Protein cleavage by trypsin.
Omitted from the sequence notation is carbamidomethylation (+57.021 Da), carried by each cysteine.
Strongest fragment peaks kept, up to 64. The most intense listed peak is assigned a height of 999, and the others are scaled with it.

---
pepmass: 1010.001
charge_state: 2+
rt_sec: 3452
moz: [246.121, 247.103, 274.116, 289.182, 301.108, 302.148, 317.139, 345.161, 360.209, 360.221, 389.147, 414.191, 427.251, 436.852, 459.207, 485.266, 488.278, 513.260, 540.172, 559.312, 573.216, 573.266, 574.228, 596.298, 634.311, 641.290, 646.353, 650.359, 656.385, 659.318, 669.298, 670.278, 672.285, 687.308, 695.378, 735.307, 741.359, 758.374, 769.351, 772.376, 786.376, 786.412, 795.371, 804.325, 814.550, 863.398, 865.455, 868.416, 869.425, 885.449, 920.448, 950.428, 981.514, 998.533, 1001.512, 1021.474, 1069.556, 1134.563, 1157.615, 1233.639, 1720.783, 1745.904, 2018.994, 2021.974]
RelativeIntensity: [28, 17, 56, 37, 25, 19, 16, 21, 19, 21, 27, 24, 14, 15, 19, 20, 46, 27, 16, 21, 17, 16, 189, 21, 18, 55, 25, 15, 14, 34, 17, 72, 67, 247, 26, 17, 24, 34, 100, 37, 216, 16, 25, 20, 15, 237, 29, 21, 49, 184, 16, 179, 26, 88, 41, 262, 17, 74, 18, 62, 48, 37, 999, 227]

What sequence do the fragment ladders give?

Precursor m/z 1010.001, charge 2+, neutral mass 2017.987 Da.

y series from the C-terminal end, starting value H2O + H+ (19.018):
y? 289.182: +270.164 = a gap (residues unknown)
y? 360.221: +71.039 = A
y? 488.278: +128.057 = Q
y? 559.312: +71.034 = A
y? 646.353: +87.041 = S
y? 863.398: +217.045 = maybe C(+57.02) + G; order not shown
y? 950.428: +87.030 = S
y? 1021.474: +71.046 = A
y? 1134.563: +113.089 = L/I
y? 1233.639: +99.076 = V
y? 1745.904: +512.265 = a gap (residues unknown)
From the final y ion to the full peptide (MH+): 273.09 = a gap (residues unknown)

b ions read from the N-terminal end; the starting point is a proton (1.007):
b? 345.161: +344.154 = a gap (residues unknown)
b? 459.207: +114.046 = N
b? 574.228: +115.021 = D
b? 687.308: +113.080 = L/I
b? 786.376: +99.068 = V
b? 885.449: +99.073 = V
b? 998.533: +113.084 = L/I
b? 1069.556: +71.023 = A

Across the two ladders, b 345.161 to the complement of y 1745.904: 71.06 = A

Together the steps give <gap 273.09>ANDLVVLAS<gap 217.045>SAQA<gap 270.164>, with each open stretch written as its mass. Read L as L or I.

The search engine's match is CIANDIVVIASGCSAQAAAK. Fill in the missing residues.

273.09: C(+57.02)I, 273.115 by calculation
217.045: GC(+57.02), 217.052 by calculation
270.164: AAK, 270.169 by calculation
Calculated mass 2017.992 Da; observed 2017.987 Da.

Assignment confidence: near certain
Peak identities:
289.182,y3
345.161,b3
360.221,y4
427.251,int. DIVV
459.207,b4
488.278,y5
559.312,y6
574.228,b5
646.353,y7
659.318,a6
669.298,b6-H2O
670.278,b6-NH3
687.308,b6
769.351,b7-NH3
786.376,b7
863.398,y9
868.416,b8-NH3
885.449,b8
950.428,y10
981.514,b9-NH3
998.533,b9
1021.474,y11
1069.556,b10
1134.563,y12
1233.639,y13
1745.904,y18
2018.994,precursor